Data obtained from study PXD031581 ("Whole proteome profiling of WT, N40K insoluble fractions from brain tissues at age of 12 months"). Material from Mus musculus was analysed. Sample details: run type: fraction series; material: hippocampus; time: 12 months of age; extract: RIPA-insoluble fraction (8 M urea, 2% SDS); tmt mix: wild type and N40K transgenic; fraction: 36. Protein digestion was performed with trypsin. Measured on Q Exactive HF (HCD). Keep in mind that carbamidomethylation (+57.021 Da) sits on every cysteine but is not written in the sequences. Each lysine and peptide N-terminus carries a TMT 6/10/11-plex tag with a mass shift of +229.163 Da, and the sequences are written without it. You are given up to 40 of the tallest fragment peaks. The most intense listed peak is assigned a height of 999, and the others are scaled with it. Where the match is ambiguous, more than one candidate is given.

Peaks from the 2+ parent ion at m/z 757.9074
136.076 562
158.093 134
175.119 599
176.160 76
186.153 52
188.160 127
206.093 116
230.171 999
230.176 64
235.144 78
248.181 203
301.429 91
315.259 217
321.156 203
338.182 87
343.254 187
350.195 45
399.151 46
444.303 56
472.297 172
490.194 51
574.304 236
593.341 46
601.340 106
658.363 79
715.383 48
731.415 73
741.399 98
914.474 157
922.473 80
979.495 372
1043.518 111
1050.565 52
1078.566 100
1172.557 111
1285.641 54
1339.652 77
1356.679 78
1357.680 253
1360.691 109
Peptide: IEEGTYGVVYR
Probability correct: 99%
Close rivals: none
PTMs: only the fixed ones
Molecular formula: C66[13C]4H108N15[15N]O21
Mass error: +1.5 ppm
Matched intensity: 71%
Cleavages seen: 9 of 10
Labelled peaks:
136.076 562 imm. Y
158.093 134 y1-NH3+
175.119 599 y1+
176.160 76 ?
186.153 52 ?
188.160 127 ?
206.093 116 ?
230.171 999 tag ion
230.176 64 ?
235.144 78 ?
248.181 203 ?
301.429 91 ?
315.259 217 a1+
321.156 203 y2-NH3+
338.182 87 y2+
343.254 187 b1+
350.195 45 ?
399.151 46 ?
444.303 56 a2+
472.297 172 b2+
490.194 51 ?
574.304 236 ?
593.341 46 y5+
601.340 106 b3+
658.363 79 b4+
715.383 48 ?
731.415 73 ?
741.399 98 b5-H2O+
914.474 157 y8+
922.473 80 b6+
979.495 372 b7+
1043.518 111 y9+
1050.565 52 a8+
1078.566 100 b8+
1172.557 111 y10+
1285.641 54 ?
1339.652 77 ?
1356.679 78 ?
1357.680 253 ?
1360.691 109 ?